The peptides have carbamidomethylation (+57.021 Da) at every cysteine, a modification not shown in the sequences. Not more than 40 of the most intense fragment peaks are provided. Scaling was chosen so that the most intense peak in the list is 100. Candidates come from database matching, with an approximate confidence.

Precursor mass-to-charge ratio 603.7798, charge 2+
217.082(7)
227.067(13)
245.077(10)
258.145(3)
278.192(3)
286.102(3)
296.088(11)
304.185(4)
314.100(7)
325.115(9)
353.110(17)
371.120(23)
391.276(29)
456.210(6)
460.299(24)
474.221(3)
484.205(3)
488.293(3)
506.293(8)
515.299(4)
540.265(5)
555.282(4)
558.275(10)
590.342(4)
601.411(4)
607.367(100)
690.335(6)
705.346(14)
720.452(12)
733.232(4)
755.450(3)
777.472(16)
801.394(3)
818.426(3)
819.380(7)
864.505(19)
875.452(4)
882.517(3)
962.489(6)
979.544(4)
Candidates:
  EDSGLFS(+79.97)PIR(+6.02): 99%
Modifications: phosphorylation on S7 and a heavy SILAC label on R10
Molecular formula: C43[13C]6H78N13O20P
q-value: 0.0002
Protein: A-kinase anchor protein 11 (AKAP11, Q9UKA4)
Location: 442-451
Species: Homo sapiens
Stretches of unproven order: E1-D2, P8-R10
Assigned peaks: 217.082 is a2 | 227.067 is b2-18 | 245.077 is b2 | 258.145 is internal-SGL | 304.185 is y5-98^2 | 314.100 is b3-18 | 371.120 is b4-18 | 391.276 is y3 | 460.299 is y4-98 | 484.205 is b5-18 | 540.265 is y4-18 | 558.275 is y4 | 607.367 is y5-98 | 705.346 is y5 | 720.452 is y6-98 | 777.472 is y7-98 | 801.394 is y6-17 | 818.426 is y6 | 864.505 is y8-98 | 875.452 is y7 | 962.489 is y8 | 979.544 is y9-98

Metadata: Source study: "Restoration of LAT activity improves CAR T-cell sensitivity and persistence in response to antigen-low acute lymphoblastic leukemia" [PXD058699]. Organism of origin: Homo sapiens. Protein digestion was performed with trypsin. Precursors were fragmented using HCD; instrument: Q Exactive HF-X.